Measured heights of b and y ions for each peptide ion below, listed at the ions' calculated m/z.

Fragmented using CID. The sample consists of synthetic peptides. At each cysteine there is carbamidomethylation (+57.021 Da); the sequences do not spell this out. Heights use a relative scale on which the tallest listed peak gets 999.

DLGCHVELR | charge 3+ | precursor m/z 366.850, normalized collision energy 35
229.118	150	b2
288.203	20	y2
327.190	30	y5^2
341.652	20	b6^2
407.205	100	y6^2
435.716	999	y7^2

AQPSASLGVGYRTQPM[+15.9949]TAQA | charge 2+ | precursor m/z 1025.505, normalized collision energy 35
634.286	220	y6
655.341	30	b7
712.362	10	b8
762.345	20	y7
811.431	70	b9
830.909	20	b16^2
833.914	10	y16^2
863.393	40	y8
868.452	20	b10
881.433	110	b17^2
916.952	220	b18^2
925.957	999	y18^2
980.981	280	b19^2
989.986	10	y19^2
1182.557	40	y10
1187.617	50	b12
1239.579	180	y11
1288.664	30	b13
1338.647	30	y12
1395.669	90	y13
1416.723	300	b14
1508.753	20	y14
1595.785	30	y15
1660.811	10	b16
1832.896	10	b18
1850.906	20	y18

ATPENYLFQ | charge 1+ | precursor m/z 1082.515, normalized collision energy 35
407.229	10	y3
570.292	40	y4
676.294	100	b6
684.335	40	y5
789.378	220	b7
910.430	999	y7
936.446	490	b8

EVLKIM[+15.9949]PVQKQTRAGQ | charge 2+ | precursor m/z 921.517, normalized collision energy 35
470.297	91	b4
583.381	272	b5
660.342	182	y6
730.417	182	b6
750.919	272	y13^2
788.437	182	y7
807.461	363	y14^2
848.482	272	b15^2
856.996	363	y15^2
1112.617	999	y10
1259.652	454	y11
1372.737	182	y12

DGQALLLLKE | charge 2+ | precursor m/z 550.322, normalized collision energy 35
276.155	333	y2
301.114	59	b3
372.151	98	b4
389.239	176	y3
464.297	59	y8^2
476.795	588	b9^2
485.235	333	b5
492.808	59	y9^2
502.324	196	y4
598.320	568	b6
615.408	255	y5
711.404	313	b7
728.492	98	y6
799.529	137	y7
824.488	999	b8
952.583	529	b9